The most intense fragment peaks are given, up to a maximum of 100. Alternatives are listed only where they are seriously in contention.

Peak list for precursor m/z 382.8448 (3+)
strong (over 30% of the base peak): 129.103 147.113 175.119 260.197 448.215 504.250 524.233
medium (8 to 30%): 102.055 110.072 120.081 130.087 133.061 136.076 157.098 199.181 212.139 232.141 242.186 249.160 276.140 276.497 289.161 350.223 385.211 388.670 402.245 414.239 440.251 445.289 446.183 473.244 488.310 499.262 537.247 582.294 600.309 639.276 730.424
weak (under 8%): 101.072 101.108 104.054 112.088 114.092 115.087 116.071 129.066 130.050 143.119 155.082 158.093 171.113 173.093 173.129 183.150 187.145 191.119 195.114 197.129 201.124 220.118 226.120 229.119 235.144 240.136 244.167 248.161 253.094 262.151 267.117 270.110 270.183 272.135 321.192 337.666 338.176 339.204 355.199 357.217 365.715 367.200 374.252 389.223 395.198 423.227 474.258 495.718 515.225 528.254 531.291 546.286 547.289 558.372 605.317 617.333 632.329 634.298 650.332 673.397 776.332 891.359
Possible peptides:
- VGVDHDYEGR - confident, 99%
Modifications: none
Share of listed intensity explained: 31%
Bond coverage: 7 of 9
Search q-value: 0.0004
Taxon: Burkholderia thailandensis
Neutral mass: 1145.513 Da
Stretches of unproven order: D6-E8
What each peak is: y_1 at 175.119; y_2 at 232.141; y_5 at 639.276; y_6 at 776.332; y_6^2+ at 388.670; y_7 at 891.359; y_7^2+ at 446.183; y_8^2+ at 495.718; y_9^2+ at 524.233; b_2 at 157.098; y_1-NH3 at 158.093; y_9-H2O^2+ at 515.225; a_2 at 129.103; Imm-E at 102.055; Imm-H at 110.072; Imm-R-NH3 at 112.088; Imm-Y at 136.076

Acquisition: The study covers Homo sapiens and Burkholderia thailandensis. Conditions of this sample: extract: total lysate (input); fraction: gel band 10. The enzyme used for digestion was trypsin. Which instrument? Q Exactive.